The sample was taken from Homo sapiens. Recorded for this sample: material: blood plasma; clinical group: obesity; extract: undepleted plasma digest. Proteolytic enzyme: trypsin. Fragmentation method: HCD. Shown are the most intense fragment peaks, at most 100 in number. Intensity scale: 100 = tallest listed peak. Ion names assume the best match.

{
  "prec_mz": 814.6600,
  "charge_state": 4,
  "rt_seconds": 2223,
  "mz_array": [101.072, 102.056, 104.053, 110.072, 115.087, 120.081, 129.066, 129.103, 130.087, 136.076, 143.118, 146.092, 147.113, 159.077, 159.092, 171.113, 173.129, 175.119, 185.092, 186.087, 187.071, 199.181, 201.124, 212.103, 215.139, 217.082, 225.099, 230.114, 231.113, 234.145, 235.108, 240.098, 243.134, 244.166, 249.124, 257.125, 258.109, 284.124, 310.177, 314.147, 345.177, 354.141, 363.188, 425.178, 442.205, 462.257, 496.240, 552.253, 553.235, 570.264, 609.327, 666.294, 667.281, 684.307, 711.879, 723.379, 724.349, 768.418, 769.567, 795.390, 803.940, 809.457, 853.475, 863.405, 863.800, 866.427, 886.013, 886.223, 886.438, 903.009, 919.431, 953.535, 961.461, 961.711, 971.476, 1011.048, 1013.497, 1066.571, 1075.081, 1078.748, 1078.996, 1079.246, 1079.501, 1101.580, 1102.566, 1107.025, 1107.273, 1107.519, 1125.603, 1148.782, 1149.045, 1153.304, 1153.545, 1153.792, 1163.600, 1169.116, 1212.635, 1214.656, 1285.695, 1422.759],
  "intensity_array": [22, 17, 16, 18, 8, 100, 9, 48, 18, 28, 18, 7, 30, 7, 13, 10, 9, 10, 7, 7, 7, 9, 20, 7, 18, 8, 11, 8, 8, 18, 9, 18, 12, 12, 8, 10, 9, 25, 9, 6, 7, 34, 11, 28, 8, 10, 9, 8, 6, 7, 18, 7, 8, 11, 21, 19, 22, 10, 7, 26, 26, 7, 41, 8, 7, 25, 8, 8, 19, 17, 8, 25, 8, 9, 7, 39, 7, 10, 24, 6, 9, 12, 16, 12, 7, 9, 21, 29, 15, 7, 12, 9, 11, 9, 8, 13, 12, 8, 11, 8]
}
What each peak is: Imm-F at 120.081; y16++ at 853.475; y19++ at 1011.048; b3-NH3 at 354.141; Imm-Y at 136.076; b4-NH3 at 425.178; y15++ at 803.940; y18++ at 953.535; y20++ at 1075.081; a1 at 101.072; y13++ at 711.879; int TV at 201.124; y8 at 886.438; y7 at 723.379; b2-NH3 at 240.098; Imm-H at 110.072; int VA-CO at 143.118; y17++ at 903.009; y21++ at 1125.603; y22++ at 1169.116; y23++ at 1212.635; y10 at 1101.580; y12 at 1285.695; b7 at 684.307; y1 at 175.119; b2 at 257.125; y14++ at 768.418; y20-NH3++ at 1066.571; int VA at 171.113; int FS at 235.108; int GA at 129.066; int TV-CO at 173.129; b5-H2O at 552.253; int TF-H2O at 231.113; b7-NH3 at 667.281; y11 at 1214.656; y13 at 1422.759; int DT at 217.082; int TF at 249.124; b4 at 442.205; int TQ at 230.114; b5 at 570.264; b7-H2O at 666.294; int NA at 186.087; int TQ-H2O at 212.103; b5-NH3 at 553.235; int QNA at 314.147
Proposed sequence: QQNAQGGFSSTQDTVVALHALSKYGAATFTR isolated at M+1, 90%
Monoisotopic mass: 3253.6116 Da | Share of listed intensity explained: 53% | Cleavages seen: 21 of 30 | Order not shown by the fragments: N3-A4, S22-K23, G25-T30